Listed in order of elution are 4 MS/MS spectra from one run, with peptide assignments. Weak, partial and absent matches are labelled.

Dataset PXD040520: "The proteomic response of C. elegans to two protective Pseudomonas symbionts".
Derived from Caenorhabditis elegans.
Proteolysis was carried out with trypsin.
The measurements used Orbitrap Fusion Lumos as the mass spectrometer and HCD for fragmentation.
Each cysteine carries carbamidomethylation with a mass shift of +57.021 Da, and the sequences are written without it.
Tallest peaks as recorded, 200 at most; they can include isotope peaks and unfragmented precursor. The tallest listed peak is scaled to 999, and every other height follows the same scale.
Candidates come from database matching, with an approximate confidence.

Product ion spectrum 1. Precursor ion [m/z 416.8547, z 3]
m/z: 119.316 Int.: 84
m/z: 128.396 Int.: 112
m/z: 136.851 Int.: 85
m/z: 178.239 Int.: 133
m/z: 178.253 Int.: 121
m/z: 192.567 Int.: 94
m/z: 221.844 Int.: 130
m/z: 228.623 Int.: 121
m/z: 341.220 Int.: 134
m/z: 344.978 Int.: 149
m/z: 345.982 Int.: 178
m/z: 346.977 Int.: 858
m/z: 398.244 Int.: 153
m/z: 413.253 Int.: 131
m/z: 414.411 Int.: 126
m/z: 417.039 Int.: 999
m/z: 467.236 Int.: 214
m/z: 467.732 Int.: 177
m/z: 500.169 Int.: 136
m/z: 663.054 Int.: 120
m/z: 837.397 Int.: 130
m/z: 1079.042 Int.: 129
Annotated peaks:
y3 341.220
y4 398.244
Match: EDAPDADHGPPK
Probability: 60%

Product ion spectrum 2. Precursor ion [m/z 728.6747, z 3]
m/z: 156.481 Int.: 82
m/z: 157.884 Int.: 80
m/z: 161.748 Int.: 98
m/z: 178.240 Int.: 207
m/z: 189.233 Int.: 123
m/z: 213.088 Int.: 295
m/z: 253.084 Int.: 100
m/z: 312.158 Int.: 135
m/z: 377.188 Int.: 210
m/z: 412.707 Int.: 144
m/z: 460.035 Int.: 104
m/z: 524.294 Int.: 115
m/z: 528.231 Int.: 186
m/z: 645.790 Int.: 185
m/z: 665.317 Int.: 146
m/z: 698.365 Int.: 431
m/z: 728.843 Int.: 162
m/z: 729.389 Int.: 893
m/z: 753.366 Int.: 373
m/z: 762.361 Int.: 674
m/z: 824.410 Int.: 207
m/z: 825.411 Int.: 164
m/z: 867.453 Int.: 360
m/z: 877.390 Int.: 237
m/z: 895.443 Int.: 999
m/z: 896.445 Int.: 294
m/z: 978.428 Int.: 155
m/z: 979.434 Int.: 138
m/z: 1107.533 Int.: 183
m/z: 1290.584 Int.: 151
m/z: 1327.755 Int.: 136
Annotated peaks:
int PD 213.088
int PDV 312.158
b8++ 377.188
b9++ 412.707
b6 524.294
int PDVTD 528.231
y5 665.317
y6-CH4SO 698.365
b8 753.366
y6 762.361
b9 824.410
b9 isotope 825.411
a10 867.453
y7 877.390
b10 895.443
b10 isotope 896.445
y8 978.428
y8 isotope 979.434
b12 1107.533
Match: RPAAAGNDAAPDVTDPSQM(+15.99)QR
Probability: 90%

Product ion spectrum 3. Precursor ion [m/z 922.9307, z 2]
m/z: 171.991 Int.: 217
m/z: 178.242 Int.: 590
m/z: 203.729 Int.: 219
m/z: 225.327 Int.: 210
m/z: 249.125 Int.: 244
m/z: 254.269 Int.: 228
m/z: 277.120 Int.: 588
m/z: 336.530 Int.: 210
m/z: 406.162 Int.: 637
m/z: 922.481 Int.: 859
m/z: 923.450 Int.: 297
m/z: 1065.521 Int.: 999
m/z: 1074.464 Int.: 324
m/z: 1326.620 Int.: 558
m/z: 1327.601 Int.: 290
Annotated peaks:
a2 249.125
b2 277.120
b3 406.162
y10 1065.521
y13 1326.620
Match: FEEISSSPGEASSNYLK
Probability: 90%

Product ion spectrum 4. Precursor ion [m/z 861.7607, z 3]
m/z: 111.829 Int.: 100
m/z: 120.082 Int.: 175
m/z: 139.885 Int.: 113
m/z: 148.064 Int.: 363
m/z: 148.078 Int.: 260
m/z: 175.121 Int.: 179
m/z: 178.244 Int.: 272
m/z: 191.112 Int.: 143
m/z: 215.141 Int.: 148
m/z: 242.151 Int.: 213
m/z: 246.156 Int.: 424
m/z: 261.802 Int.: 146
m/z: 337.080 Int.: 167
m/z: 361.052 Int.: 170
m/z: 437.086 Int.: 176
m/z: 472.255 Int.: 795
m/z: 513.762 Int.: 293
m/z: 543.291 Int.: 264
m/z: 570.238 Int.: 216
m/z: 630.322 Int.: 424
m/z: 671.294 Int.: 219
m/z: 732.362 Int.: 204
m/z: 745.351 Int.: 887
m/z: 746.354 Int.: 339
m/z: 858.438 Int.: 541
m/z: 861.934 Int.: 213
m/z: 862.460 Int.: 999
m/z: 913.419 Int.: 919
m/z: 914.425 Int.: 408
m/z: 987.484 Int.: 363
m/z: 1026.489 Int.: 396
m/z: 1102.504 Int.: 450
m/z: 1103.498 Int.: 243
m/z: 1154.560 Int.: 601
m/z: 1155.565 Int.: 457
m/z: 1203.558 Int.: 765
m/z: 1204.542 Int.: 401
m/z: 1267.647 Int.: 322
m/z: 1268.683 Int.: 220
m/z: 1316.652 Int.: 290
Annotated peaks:
y1 175.121
int LT 215.141
int IQ 242.151
y2 246.156
y4 472.255
y5 543.291
y6 630.322
int PVDEET 671.294
y7 745.351
y7 isotope 746.354
y8 858.438
b8 913.419
b8 isotope 914.425
y9 987.484
b9 1026.489
y10 1102.504
y10 isotope 1103.498
b10 1154.560
b10 isotope 1155.565
y11 1203.558
b11 1267.647
y12 1316.652
Match: IPVDEETEIQILTDEIDSAPEAR
Probability: 99%